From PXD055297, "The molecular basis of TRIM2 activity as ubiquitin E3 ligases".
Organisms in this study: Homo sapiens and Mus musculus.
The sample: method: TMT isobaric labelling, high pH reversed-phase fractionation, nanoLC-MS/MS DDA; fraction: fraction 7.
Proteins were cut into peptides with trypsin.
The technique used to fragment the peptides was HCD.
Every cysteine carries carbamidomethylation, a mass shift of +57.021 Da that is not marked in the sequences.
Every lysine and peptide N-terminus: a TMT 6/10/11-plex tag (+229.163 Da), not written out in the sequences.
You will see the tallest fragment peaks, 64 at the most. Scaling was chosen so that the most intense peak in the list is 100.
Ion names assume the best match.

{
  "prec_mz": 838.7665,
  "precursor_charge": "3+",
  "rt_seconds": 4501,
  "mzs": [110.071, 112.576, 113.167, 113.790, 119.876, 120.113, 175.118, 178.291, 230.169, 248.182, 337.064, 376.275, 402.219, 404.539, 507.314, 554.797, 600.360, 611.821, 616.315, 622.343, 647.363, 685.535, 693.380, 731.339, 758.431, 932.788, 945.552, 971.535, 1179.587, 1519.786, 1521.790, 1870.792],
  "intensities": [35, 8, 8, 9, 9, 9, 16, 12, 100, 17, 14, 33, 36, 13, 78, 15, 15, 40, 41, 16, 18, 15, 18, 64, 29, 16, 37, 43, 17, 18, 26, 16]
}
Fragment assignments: 376.275 (y1); 507.314 (y2); 622.343 (y3); 693.380 (y4); 1179.587 (y8); 600.360 (b3); 758.431 (b5); 971.535 (b7); 554.797 (b8++); 611.821 (b9++); 110.071 (Imm-H); 230.169 (tag ion)
Call: EQLASVNHNIEEVEADMK - high
PTMs: only the fixed ones | Formula: C101[13C]8H178N26[15N]2O37S | Monoisotopic mass: 2513.2837 Da | Error: -2.4 ppm | Intensity explained: 52% | Cleavages seen: 10 of 17 | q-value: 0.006 | Source protein: Coiled-coil domain-containing protein 22 (Ccdc22, Q9JIG7) | Location: 339-356